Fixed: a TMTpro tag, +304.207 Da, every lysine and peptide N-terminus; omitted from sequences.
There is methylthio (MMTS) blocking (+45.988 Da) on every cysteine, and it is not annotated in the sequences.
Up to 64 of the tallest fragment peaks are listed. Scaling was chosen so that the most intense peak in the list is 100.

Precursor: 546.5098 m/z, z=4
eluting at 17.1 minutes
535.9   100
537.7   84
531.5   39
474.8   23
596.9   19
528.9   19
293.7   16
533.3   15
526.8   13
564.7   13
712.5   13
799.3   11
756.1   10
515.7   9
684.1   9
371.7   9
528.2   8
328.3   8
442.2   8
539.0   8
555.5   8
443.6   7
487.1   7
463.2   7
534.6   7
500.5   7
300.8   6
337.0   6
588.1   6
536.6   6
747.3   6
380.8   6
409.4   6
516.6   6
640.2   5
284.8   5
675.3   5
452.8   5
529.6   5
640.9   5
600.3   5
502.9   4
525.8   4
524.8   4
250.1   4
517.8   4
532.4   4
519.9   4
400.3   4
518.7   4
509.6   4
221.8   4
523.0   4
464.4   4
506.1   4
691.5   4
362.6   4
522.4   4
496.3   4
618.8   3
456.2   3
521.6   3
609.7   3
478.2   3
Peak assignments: 293.7 is b3^2+ | 442.2 is b1 | 463.2 is y5 | 474.8 is y9^2+ | 528.9 is b13^3+ | 533.3 is y16^3+ | 596.9 is y11^2+ | 600.3 is y6 | 684.1 is y13^2+ | 712.5 is y14^2+ | 756.1 is y15^2+ | 799.3 is y16^2+ or b6-H2O
ID: HGSSSGSSSR[Deamidated]YGQHGSGSR (confidence 55%) or HGSSSGSSSRYGQ[Deamidated]HGSGSR (confidence 35%)
Localization is not certain.
Source protein: Hornerin (HRNR, Q86YZ3); Protein's organism: Homo sapiens; Observed mass: 2182.010 Da

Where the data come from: Sampled organism(s): Homo sapiens. Sample conditions: strain: neuroblastoma cell line expressing inducible ALK-BirA*; material: cells; extract: streptavidin pull-down of biotinylated proteins. The peptides come from proteins digested with trypsin. Run on Orbitrap Fusion Lumos, fragmented with CID. Low-resolution MS/MS; allow 0.5 m/z on fragment masses.